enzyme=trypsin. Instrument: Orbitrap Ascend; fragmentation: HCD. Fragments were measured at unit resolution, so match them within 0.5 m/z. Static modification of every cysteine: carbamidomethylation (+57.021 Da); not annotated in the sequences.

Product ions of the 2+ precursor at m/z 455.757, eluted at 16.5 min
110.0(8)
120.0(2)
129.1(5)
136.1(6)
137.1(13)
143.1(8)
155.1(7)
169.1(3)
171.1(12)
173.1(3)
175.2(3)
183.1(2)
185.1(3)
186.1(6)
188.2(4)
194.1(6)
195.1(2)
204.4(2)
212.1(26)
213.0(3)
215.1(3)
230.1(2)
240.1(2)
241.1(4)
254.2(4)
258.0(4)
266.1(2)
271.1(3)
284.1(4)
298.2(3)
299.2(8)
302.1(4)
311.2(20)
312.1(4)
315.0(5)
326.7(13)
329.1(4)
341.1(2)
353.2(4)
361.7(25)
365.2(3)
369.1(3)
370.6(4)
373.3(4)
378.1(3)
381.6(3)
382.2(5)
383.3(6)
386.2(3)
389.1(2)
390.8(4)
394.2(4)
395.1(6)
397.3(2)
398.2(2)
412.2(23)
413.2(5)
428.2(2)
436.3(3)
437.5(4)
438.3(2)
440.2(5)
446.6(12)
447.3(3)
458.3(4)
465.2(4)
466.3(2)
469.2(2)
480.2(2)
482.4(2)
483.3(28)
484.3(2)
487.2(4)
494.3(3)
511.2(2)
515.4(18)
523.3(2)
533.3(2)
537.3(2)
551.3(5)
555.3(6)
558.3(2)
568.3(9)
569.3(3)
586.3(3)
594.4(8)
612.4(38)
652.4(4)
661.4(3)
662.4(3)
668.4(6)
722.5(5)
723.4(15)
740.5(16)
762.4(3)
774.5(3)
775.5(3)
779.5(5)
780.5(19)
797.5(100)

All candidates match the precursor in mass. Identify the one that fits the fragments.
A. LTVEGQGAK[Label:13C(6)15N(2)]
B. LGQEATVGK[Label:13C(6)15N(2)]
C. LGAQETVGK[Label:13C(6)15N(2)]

B

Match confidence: 99%
Fragment annotation: 137.1 = y1-H2O; 143.1 = a2; 155.1 = y1; 171.1 = b2; 194.1 = y2-H2O; 212.1 = y2; 299.2 = b3; 311.2 = y3; 361.7 = y7-H2O(2+); 394.2 = y4-H2O; 412.2 = y4; 413.2 = y4+i; 428.2 = b4; 446.6 = prec-H2O(2+); 483.3 = y5; 484.3 = y5+i; 594.4 = y6-H2O; 612.4 = y6; 723.4 = y7-NH3; 740.5 = y7; 780.5 = y8-NH3; 797.5 = y8